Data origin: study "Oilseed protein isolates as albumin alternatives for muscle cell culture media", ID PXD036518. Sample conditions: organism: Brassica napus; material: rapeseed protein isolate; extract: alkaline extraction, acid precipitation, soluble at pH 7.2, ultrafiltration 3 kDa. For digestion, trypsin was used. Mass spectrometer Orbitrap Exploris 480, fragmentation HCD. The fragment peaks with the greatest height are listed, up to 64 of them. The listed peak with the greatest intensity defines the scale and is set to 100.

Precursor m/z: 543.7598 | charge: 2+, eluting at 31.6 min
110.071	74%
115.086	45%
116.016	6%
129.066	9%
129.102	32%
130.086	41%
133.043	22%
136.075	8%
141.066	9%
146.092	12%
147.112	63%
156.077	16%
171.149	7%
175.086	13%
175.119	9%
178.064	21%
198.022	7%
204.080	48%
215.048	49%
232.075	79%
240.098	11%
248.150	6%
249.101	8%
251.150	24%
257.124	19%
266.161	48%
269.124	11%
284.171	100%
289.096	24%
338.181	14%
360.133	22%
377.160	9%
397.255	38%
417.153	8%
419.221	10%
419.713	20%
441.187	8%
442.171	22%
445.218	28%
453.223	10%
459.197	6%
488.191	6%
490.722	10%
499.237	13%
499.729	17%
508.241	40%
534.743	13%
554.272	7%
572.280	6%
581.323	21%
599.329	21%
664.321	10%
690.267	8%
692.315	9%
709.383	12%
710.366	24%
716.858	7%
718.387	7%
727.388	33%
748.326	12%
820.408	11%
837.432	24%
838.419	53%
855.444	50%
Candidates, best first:
1. AC(cam)QQW(ox)LHK	0.90
Molecular formula: C47H71N15O13S
Calculated mass: 1085.5076 Da
Explained intensity: 66%
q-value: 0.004
Order taken from the database: none
Annotated peaks: imm(H) = 110.07, y1-H2O = 129.10, y1-NH3 = 130.09, imm(C(cam)) = 133.04, y1 = 147.11, a2 = 204.08, b2 = 232.08, int LH = 251.15, int QQ = 257.12, y2-H2O = 266.16, y2 = 284.17, int C(cam)Q = 289.10, b3 = 360.13, y3 = 397.26, int C(cam)QQ = 417.15, y6-NH3++ = 419.71, int W(ox)LH = 453.22, int QQW(ox) = 459.20, b4 = 488.19, y7-NH3++ = 499.73, y7++ = 508.24, int QQW(ox)L = 572.28, y4 = 599.33, b5 = 690.27, y5-NH3 = 710.37, y5 = 727.39, y6-NH3 = 838.42, y6 = 855.44